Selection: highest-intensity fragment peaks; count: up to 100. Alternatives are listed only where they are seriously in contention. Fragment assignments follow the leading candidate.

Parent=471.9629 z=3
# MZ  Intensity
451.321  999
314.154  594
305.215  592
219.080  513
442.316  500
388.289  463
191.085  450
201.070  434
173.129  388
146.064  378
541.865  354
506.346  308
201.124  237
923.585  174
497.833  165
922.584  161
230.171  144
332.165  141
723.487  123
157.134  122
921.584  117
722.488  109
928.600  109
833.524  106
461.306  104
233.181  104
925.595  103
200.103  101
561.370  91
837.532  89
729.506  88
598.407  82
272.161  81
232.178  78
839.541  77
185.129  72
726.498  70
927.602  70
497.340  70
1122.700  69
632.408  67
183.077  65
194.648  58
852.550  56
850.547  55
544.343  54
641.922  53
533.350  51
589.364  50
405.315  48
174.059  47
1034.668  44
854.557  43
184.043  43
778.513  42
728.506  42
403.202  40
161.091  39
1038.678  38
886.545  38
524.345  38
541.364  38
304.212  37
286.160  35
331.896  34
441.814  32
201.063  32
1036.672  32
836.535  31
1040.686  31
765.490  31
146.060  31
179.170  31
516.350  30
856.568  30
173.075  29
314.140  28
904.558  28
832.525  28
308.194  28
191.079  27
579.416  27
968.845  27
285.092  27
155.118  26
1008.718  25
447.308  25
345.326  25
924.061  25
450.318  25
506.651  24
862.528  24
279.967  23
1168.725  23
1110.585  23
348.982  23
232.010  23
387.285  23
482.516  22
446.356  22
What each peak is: 451.32 [y(1) +K(tmtpro)], 442.32 [y(2)++ +K(tmtpro)], 506.35 [y(3)++ +Q], 541.87 [y(4)++ +A], 598.41 [y(5)++ +L], 641.92 [y(6)++ +S], 219.08 [b(2) +MS], 332.17 [b(3) +L], 403.20 [b(4) +A], 497.83 [y(3)-NH3++], 533.35 [y(4)-NH3++], 201.07 [b(2)-H2O], 314.15 [b(3)-H2O], 191.09 [a(2)], 157.13 [int LA-CO], 173.13 [int SL-CO], 185.13 [int LA], 200.10 [int AQ], 201.12 [int SL], 272.16 [int SLA], 561.37 [int QK(tmtpro)], 632.41 [int AQK(tmtpro)], 305.22 [whole tag]
Best candidate: MSLAQK(tmtpro)K(tmtpro)
How sure: almost certain, 99%
Other possibilities: none
Mods: a TMTpro tag on K6 and a TMTpro tag on K7 | Monoisotopic mass: 1412.8671 Da | Precursor mass error: -0.1 ppm | Intensity explained: 58% | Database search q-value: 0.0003

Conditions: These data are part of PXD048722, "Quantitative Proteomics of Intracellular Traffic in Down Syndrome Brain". The biological material was derived from Mus musculus. Sample details: strain: Ts65Dn x B6C3F1 offspring; material: cerebral cortex synaptic fraction; extract: Triton-insoluble synaptic fraction. The protein sample was treated with trypsin for digestion. Instrument for these spectra: Orbitrap Fusion.